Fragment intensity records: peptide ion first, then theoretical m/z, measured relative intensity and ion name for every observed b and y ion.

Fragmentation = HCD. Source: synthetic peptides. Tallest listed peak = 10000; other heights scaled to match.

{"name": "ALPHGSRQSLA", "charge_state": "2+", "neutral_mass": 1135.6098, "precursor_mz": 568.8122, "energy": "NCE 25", "mz": [185.128, 419.240, 428.225, 467.746, 476.752, 524.288, 533.294, 718.384, 719.395, 855.443, 952.496], "intensity": [200, 200, 400, 1700, 10000, 700, 300, 900, 200, 400, 800], "assignment": ["b2", "b4", "y8^2", "b9^2", "y9^2", "b10^2", "y10^2", "y7", "b7", "y8", "y9"]}

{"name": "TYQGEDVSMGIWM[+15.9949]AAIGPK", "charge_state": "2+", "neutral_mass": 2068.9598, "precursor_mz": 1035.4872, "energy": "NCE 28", "mz": [244.166, 265.118, 301.187, 393.177, 414.271, 485.308, 556.345, 579.241, 694.268, 703.381, 793.336, 889.460, 903.432, 1002.544, 1011.409, 1059.566, 1181.514, 1190.606, 1277.638, 1376.707, 1491.733, 1677.797], "intensity": [1333, 1666, 5000, 1666, 1666, 1000, 1333, 1000, 1666, 1333, 1666, 5669, 2000, 1333, 333, 7002, 333, 3667, 10000, 1333, 2000, 1333], "assignment": ["y2", "b2", "y3", "b3", "y4", "y5", "y6", "b5", "b6", "y7", "b7", "y8", "y17^2", "y9", "b9", "y10", "b11", "y11", "y12", "y13", "y14", "y16"]}

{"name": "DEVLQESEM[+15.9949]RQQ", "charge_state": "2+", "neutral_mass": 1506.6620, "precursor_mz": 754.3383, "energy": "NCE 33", "mz": [147.076, 245.077, 344.145, 431.236, 457.229, 526.227, 578.271, 582.769, 585.288, 707.314, 714.330, 794.346, 923.389, 1051.447, 1164.531], "intensity": [400, 10000, 5298, 800, 700, 100, 700, 100, 100, 400, 200, 1700, 1700, 1400, 800], "assignment": ["y1", "b2", "b3", "y3", "b4", "y8^2", "y4", "y9^2", "b5", "y5", "b6", "y6", "y7", "y8", "y9"]}

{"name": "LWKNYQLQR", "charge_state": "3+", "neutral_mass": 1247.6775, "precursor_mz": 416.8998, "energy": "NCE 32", "mz": [175.119, 300.171, 303.178, 353.190, 416.262, 475.264, 537.790, 542.309, 544.320, 568.304, 705.372, 707.383, 821.426, 949.521], "intensity": [2800, 500, 1801, 200, 8501, 3201, 400, 200, 2000, 1100, 100, 3301, 10000, 1100], "assignment": ["y1", "b2", "y2", "b5^2", "y3", "y7^2", "b8^2", "b4", "y4", "y8^2", "b5", "y5", "y6", "y7"]}

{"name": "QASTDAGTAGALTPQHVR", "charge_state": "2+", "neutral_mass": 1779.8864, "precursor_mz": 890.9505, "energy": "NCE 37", "mz": [175.119, 200.103, 274.187, 287.135, 411.246, 636.358, 737.405, 850.489, 921.526, 978.548, 1049.585, 1150.633, 1207.654, 1278.691, 1393.718, 1494.766, 1581.798], "intensity": [2100, 3101, 600, 600, 800, 8999, 3201, 3601, 800, 10000, 7402, 3000, 8799, 3999, 2100, 900, 900], "assignment": ["y1", "b2", "y2", "b3", "y3", "y5", "y6", "y7", "y8", "y9", "y10", "y11", "y12", "y13", "y14", "y15", "y16"]}

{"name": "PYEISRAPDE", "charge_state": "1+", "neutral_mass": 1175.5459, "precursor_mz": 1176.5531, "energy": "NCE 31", "mz": [261.123, 360.140, 390.166, 431.177, 503.250, 590.282, 674.310, 746.383, 787.394, 817.420, 916.437, 1029.500], "intensity": [600, 900, 2600, 300, 1200, 300, 500, 4099, 2100, 1801, 300, 10000], "assignment": ["b2", "y3", "b3", "y4", "b4", "b5", "y6", "b6", "y7", "b7", "y8", "b9"]}

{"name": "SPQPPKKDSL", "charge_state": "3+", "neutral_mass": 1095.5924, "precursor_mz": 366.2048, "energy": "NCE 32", "mz": [132.102, 185.092, 219.134, 313.151, 344.205, 392.732, 439.740, 462.256, 505.287, 590.351, 635.351, 687.404, 784.456], "intensity": [1000, 500, 600, 200, 1000, 3601, 300, 1899, 300, 1300, 400, 4299, 10000], "assignment": ["y1", "b2", "y2", "b3", "y6^2", "y7^2", "b8^2", "y4", "y9^2", "y5", "b6", "y6", "y7"]}

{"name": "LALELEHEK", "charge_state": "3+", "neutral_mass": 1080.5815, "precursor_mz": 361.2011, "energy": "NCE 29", "mz": [147.113, 185.128, 207.111, 276.155, 298.213, 328.174, 392.695, 413.214, 427.255, 449.237, 484.756, 542.257, 655.341, 784.384, 897.468], "intensity": [1700, 6001, 300, 1300, 100, 500, 500, 5200, 100, 1801, 700, 2800, 8398, 10000, 500], "assignment": ["y1", "b2", "y3^2", "y2", "b3", "y5^2", "y6^2", "y3", "b4", "y7^2", "y8^2", "y4", "y5", "y6", "y7"]}

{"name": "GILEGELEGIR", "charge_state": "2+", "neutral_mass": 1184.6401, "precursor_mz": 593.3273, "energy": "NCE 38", "mz": [171.113, 175.119, 284.197, 288.203, 345.224, 413.239, 474.267, 587.351, 599.304, 716.394, 773.415, 902.458, 1015.542], "intensity": [7402, 3601, 2300, 400, 5898, 300, 1899, 3301, 100, 1000, 10000, 6401, 3101], "assignment": ["b2", "y1", "b3", "y2", "y3", "b4", "y4", "y5", "b6", "y6", "y7", "y8", "y9"]}